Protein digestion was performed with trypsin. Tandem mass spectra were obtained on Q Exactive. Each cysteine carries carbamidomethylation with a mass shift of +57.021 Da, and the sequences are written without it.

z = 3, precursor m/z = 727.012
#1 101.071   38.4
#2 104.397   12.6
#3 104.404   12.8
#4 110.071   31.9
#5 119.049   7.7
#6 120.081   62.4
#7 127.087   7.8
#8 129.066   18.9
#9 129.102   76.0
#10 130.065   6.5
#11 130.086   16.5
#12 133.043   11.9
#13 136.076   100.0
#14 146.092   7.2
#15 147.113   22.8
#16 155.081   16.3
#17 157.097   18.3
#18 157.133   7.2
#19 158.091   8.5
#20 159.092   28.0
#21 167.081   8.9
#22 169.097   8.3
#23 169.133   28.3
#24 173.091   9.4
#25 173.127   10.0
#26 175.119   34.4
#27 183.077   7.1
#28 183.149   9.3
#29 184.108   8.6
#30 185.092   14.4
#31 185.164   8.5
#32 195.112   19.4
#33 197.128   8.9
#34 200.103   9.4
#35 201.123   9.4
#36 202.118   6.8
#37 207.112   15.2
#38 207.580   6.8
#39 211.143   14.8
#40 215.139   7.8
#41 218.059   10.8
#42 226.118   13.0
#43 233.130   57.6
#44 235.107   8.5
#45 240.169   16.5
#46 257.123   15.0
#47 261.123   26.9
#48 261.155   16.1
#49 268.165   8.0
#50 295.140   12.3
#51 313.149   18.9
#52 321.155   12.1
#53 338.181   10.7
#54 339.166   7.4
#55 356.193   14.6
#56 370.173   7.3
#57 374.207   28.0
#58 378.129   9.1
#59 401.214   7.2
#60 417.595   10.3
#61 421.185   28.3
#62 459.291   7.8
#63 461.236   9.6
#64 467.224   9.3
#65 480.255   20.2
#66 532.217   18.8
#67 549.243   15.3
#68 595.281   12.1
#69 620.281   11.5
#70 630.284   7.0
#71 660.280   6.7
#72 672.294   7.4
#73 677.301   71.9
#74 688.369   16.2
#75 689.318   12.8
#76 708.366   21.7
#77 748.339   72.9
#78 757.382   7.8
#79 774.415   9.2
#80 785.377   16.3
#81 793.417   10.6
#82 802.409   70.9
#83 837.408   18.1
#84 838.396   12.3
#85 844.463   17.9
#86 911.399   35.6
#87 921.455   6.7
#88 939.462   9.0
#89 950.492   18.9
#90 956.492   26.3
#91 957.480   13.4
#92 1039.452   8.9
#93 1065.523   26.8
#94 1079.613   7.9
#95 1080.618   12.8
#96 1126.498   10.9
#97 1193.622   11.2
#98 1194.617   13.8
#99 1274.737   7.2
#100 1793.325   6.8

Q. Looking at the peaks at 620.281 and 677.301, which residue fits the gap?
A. Observed 57.020, residue mass 57.021, matched to glycine (G).

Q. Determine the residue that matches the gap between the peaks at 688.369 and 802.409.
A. Gap: 114.040 | Match: asparagine (N) | Residue mass: 114.043

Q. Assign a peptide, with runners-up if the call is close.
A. IPYLSNNPGPSQYAGAQCNK
Chance of being right: 99%

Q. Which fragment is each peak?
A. 101.071 immonium Q | 129.102 y1-H2O | 130.086 y1-NH3 | 133.043 immonium C(cam) | 136.076 immonium Y | 147.113 y1 | 183.149 a2 | 200.103 internal AGA | 211.143 b2 | 257.123 internal GAQ | 261.155 y2 | 295.140 internal PSQ-H2O | 313.149 internal PSQ | 339.166 internal PGPS | 356.193 b3-H2O | 370.173 internal GPSQ | 374.207 b3 | 421.185 y3 | 461.236 internal PYLS | 467.224 internal PGPSQ | 532.217 y4-NH3 | 549.243 y4 | 620.281 y5 | 630.284 internal PGPSQY | 660.280 y6-NH3 | 677.301 y6 | 688.369 b6 | 689.318 y13++ | 748.339 y7 | 774.415 a7 | 785.377 b7-NH3 | 802.409 b7 | 911.399 y8 | 939.462 b9-NH3 | 956.492 b9 | 1039.452 y9 | 1126.498 y10
Further peaks fit a co-eluting peptide: M[+15.9949]IKDLEIDAFSR (2+, m/z 727.37): 175.119 y1 | 480.255 y4 | 595.281 y5 | 708.366 y6 | 837.408 y7 | 950.492 y8 | 1065.523 y9